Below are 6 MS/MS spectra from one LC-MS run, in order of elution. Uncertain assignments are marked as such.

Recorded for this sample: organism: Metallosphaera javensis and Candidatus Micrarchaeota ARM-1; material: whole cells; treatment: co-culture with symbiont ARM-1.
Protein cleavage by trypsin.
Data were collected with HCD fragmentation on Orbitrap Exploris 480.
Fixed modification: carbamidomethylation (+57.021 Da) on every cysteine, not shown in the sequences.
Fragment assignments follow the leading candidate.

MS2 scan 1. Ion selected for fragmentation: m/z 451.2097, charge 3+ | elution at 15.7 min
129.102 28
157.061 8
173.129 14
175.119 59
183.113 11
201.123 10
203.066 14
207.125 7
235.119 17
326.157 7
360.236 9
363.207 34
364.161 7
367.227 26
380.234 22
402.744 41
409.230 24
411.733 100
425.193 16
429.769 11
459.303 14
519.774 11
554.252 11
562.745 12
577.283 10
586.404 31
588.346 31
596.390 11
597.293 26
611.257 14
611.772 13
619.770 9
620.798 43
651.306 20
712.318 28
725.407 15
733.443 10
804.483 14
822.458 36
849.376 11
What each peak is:
- y1 +R, 175.119
- y3 +PH, 409.230
- y5 +GM, 597.293
- y6 +S(fo), 712.318
- y7 +H, 849.376
- y7^2, 425.193
- y10^2 +SST, 562.745
- y11^2 +N, 619.770
- y11-17^2, 611.257
Best match: INSSTHS(fo)GMPHR
Confidence: probable
Chemical formula: C54H86N20O19S
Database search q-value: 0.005

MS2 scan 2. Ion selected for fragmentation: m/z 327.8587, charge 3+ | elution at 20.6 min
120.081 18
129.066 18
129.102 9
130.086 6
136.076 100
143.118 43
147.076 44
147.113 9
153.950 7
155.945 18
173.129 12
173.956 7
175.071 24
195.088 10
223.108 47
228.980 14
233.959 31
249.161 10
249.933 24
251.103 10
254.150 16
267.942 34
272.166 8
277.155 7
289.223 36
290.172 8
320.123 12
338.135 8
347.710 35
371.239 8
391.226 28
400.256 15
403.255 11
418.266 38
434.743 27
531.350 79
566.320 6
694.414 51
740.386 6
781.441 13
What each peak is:
- y1 +K, 147.113
- y2 +K(me), 289.223
- y3 +E, 418.266
- y4 +L, 531.350
- y5 +Y, 694.414
- y5^2, 347.710
- y6 +S, 781.441
- y6^2, 391.226
- y7^2 +S, 434.743
- y1-18, 129.102
- y1-17, 130.086
- y3-18, 400.256
- a2, 173.129
- int SS-28, 147.076
- int SS, 175.071
- int SY-28, 223.108
- int YL-28, 249.161
- int SY, 251.103
- int YL, 277.155
- int SSY-18, 320.123
- int SSY, 338.135
- imm(Y), 136.076
Best match: LSSYLEK(me)K
Confidence: probable
Chemical formula: C45H76N10O14
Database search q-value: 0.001

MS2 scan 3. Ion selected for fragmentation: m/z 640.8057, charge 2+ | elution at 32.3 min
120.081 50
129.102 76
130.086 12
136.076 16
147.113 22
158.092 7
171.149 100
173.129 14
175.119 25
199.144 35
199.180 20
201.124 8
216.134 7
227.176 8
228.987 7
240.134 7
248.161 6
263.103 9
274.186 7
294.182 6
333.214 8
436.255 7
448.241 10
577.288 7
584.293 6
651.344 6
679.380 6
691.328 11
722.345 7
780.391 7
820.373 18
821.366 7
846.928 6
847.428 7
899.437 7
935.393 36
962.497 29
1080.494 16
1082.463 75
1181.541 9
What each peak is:
- y1 +K, 147.113
- y3 +SV, 333.214
- y4 +N(deam), 448.241
- y5 +E, 577.288
- y6 +N, 691.328
- y7 +E, 820.373
- y8 +D, 935.393
- y9 +F, 1082.463
- y10 +V, 1181.541
- b2 +VV, 199.144
- y1-18, 129.102
- y1-17, 130.086
- a2, 171.149
- int FD, 263.103
- imm(F), 120.081
Best match: VVFDENEN(deam)SVK
Confidence: confident
Chemical formula: C55H85N13O22
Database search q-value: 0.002

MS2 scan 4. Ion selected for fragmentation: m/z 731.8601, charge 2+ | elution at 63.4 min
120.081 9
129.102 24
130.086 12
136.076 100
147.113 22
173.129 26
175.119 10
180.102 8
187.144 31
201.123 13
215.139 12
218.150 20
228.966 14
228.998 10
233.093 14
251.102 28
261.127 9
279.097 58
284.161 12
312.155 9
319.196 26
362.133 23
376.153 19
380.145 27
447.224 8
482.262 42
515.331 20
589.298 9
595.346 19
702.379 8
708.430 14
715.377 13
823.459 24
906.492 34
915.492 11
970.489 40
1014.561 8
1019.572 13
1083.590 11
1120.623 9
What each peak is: nothing assigned
Best match: no reliable match

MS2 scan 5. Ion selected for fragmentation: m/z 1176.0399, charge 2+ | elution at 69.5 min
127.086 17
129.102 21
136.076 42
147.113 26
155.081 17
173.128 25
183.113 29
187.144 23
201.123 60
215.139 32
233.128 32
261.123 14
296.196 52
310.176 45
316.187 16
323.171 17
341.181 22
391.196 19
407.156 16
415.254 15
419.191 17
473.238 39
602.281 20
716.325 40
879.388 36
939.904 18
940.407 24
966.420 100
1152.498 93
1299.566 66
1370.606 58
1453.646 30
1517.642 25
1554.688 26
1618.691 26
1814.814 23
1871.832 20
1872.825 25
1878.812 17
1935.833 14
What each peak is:
- y1 +K, 147.113
- y2 +Y, 310.176
- y3 +Y, 473.238
- y4 +E, 602.281
- y5 +N, 716.325
- y6 +Y, 879.388
- y7 +S, 966.420
- y8 +W, 1152.498
- y11 +MAY, 1517.642
- y12 +T, 1618.691
- y14 +PY, 1878.812
- y14^2, 939.904
- y15 +G, 1935.833
- b2 +VT, 201.123
- b4 +IT, 415.254
- y1-18, 129.102
- b2-18, 183.113
- b3-18, 296.196
- a2, 173.128
- int GP-28, 127.086
- int GP, 155.081
- int TI-28, 187.144
- int TI, 215.139
- int PY-28, 233.128
- int PY, 261.123
- int TIT, 316.187
- int YNE, 407.156
- int TGPY, 419.191
- imm(Y), 136.076
- y14^2 13C, 940.407
Best match: VTITGPYTMAYWSYNEYYK as its M+1 isotope
Confidence: confident
Chemical formula: C112H152N22O32S
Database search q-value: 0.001

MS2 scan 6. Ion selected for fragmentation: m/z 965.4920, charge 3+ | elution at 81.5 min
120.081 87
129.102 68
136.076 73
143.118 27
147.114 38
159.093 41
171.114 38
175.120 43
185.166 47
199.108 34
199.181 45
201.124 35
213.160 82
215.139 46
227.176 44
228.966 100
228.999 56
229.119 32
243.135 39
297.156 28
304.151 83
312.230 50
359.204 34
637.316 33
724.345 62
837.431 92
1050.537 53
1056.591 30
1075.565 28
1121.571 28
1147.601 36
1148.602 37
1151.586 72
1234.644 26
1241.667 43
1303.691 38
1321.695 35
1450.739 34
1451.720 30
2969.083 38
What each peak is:
- y1 +R, 175.120
- y3 +SP, 359.204
- y5 +MF, 637.316
- y6 +S, 724.345
- y7 +I, 837.431
- y9 +NV, 1050.537
- y10 +T, 1151.586
- y12 +AV, 1321.695
- y13 +E, 1450.739
- b2 +VL, 213.160
- b3 +V, 312.230
- y12-18, 1303.691
- a2, 185.166
- int AV-28, 143.118
- int AV, 171.114
- int VT, 201.124
- int TL, 215.139
- int LE, 243.135
- imm(F), 120.081
Best match: VLVVDDVSDTGETLEAVTNVISMFSPR as its M+1 isotope
Confidence: probable
Chemical formula: C125H205N31O45S
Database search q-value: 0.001